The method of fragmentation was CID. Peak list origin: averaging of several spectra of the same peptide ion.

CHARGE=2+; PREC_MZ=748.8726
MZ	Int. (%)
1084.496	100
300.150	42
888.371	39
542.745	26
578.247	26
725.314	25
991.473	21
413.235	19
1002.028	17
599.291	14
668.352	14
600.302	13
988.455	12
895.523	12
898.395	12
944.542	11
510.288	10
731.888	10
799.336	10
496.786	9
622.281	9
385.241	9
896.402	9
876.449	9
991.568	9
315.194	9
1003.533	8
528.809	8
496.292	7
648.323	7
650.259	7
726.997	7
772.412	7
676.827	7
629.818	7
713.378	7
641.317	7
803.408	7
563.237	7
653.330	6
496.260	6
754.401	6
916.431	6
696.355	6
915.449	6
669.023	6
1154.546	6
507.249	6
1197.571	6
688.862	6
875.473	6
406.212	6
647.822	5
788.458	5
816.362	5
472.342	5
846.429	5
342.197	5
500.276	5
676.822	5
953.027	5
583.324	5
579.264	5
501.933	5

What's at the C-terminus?
R (arginine).

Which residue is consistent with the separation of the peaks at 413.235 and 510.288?
The gap comes to 97.053. The residue that fits is proline (P), residue mass 97.053.

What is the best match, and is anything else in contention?
1. ALDLPVYFGDSGSR (very strong, 99%)

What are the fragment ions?
406.212 y_4, 578.247 y_6, 725.314 y_7, 888.371 y_8, 1084.496 y_10, 542.745 y_10^2, 1197.571 y_11, 599.291 y_11^2, 300.150 b_3, 413.235 b_4, 510.288 b_5, 772.412 b_7, 754.401 b_7-H2O, 385.241 a_4, 342.197 int LDL, 507.249 int PVYF

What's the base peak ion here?
The peak at m/z 1084.496 comes from y_10, that is, the last 10 residues (PVYFGDSGSR), charge 1+.

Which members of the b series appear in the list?
b3, b4, b5 and b7.

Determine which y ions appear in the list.
y4, y6, y7, y8, y10 and y11.

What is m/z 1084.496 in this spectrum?
The ion y_10 accounts for m/z 1084.496: the last 10 residues (PVYFGDSGSR), charge 1+.